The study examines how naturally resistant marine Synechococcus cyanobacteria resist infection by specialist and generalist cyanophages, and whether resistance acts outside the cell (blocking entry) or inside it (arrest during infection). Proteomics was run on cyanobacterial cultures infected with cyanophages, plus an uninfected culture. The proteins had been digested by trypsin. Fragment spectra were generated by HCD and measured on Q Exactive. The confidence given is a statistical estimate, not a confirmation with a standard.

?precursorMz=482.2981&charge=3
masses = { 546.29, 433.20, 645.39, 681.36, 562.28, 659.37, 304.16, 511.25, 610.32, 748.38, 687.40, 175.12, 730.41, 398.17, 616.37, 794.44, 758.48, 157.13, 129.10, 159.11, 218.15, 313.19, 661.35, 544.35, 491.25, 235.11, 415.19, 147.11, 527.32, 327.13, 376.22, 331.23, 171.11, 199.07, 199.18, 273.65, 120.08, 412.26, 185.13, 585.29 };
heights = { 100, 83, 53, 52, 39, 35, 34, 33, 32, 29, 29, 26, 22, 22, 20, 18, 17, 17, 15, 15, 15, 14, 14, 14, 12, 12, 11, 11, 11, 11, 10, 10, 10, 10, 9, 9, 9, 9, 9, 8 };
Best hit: KTTLTAAITNVLAK, probability 0.99
Precursor error: +4.4 ppm | Intensity explained: 23% | Bonds covered: 7 of 13 | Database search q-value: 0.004 | Measured neutral mass: 1443.872 Da
Fragment annotation: 645.39 = y6; 687.40 = b7; 616.37 = b6; 758.48 = y7; 129.10 = y1-H2O; 218.15 = y2; 313.19 = b3-H2O; 544.35 = y5; 147.11 = y1; 527.32 = b5-H2O; 331.23 = y3